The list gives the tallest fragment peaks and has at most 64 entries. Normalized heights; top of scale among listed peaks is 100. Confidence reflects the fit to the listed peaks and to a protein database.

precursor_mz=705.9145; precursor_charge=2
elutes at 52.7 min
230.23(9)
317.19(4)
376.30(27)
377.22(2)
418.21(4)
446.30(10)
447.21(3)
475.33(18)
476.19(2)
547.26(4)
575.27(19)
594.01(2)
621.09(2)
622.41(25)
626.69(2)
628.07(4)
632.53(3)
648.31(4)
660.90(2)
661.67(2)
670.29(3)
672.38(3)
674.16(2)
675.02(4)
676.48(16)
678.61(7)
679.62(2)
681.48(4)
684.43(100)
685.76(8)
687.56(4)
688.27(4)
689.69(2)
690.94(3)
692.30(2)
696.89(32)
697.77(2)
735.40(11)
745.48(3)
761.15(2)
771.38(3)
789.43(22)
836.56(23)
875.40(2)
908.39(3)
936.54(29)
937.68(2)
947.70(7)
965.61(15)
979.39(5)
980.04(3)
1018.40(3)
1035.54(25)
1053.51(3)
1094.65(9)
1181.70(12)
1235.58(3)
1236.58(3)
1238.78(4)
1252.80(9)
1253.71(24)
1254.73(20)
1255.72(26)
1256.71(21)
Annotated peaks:
376.30  y1 +K[TMT6plex]
475.33  y2 +V
622.41  y3 +F
735.40  y4 +L
836.56  y5 +T
965.61  y6 +E
1094.65  y7 +E
317.19  b1 +[TMT6plex]-S
446.30  b2 +E
575.27  b3 +E
676.48  b4 +T
789.43  b5 +L
936.54  b6 +F
1035.54  b7 +V
771.38  b5-H2O
418.21  a2
547.26  a3
648.31  a4
696.89  prec-H2O 2+
377.22  y1 iso1
447.21  b2 iso1
476.19  y2 iso1
937.68  b6 iso1
Best candidate: [TMT6plex]-SEETLFVK[TMT6plex]
Conf.: high
Chemical formula: C59[13C]8H109N11[15N]2O19
Error: -1.9 ppm
Intensity explained: 49%
Bonds covered: 7 of 7
Species: Mus musculus
Order not shown by the fragments: none

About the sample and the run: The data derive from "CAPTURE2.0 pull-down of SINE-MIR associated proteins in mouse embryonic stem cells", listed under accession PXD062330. Organism: Mus musculus. Experimental condition: strain: embryonic stem cells; material: cells; extract: CAPTURE2.0 biotin pull-down (biotinylated dCas9 with MIR-targeting sgRNAs). Proteolysis: trypsin. Instrument: Orbitrap Eclipse (fragmentation by CID). Expect fragment mass errors of up to 0.5 m/z.